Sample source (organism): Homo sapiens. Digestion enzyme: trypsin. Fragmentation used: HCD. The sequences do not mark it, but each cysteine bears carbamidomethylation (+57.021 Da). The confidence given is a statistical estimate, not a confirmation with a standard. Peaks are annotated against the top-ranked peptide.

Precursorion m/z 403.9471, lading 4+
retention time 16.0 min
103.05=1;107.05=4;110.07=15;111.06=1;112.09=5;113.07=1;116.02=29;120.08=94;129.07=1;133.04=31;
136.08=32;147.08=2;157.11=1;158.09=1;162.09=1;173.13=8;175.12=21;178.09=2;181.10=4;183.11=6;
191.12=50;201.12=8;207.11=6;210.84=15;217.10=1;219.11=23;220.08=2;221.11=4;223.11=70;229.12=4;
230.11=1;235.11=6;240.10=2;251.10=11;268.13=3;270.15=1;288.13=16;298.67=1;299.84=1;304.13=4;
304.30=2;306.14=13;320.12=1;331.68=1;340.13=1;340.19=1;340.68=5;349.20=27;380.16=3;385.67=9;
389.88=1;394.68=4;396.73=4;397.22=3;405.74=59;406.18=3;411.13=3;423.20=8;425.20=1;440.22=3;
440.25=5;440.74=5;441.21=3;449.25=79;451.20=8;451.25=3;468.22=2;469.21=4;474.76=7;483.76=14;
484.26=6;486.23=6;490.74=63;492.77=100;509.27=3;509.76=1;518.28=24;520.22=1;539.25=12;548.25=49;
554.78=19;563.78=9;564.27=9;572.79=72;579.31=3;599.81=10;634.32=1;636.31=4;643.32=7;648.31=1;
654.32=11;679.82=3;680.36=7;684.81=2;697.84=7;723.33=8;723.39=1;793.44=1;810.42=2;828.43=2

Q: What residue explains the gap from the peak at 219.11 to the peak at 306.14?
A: Taking the difference yields 87.03, in agreement with serine (S), residue mass 87.03.

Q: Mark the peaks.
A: immonium H 110.07 | immonium R-NH3 112.09 | immonium F 120.08 | immonium C(cam) 133.04 | immonium Y 136.08 | y1-H2O 157.11 | y1-NH3 158.09 | SL-CO internal 173.13 | y1 175.12 | SL-H2O internal 183.11 | a2 191.12 | SL internal 201.12 | FS-CO internal 207.11 | FS-H2O internal 217.10 | b2 219.11 | SY-CO internal 223.11 | TQ internal 230.11 | FS internal 235.11 | SY internal 251.10 | b3-H2O 288.13 | y4(2+) 298.67 | y7(3+) 299.84 | b3 306.14 | y5-H2O(2+) 340.19 | y5-NH3(2+) 340.68 | y5(2+) 349.20 | y6-H2O(2+) 396.73 | y6-NH3(2+) 397.22 | y6(2+) 405.74 | SYC internal 411.13 | y7-H2O(2+) 440.25 | y7-NH3(2+) 440.74 | a4 441.21 | y7(2+) 449.25 | b4-H2O 451.20 | y3-NH3 451.25 | b4 469.21 | y8-H2O(2+) 483.76 | y8-NH3(2+) 484.26 | y8(2+) 492.77 | y9-H2O(2+) 563.78 | y9-NH3(2+) 564.27 | y9(2+) 572.79 | y4-NH3 579.31 | y10(2+) 654.32 | y5-NH3 680.36 | y11(2+) 697.84 | y6-NH3 793.44

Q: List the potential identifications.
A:
* AFSYCSSLTQHRR [almost certain, 99%]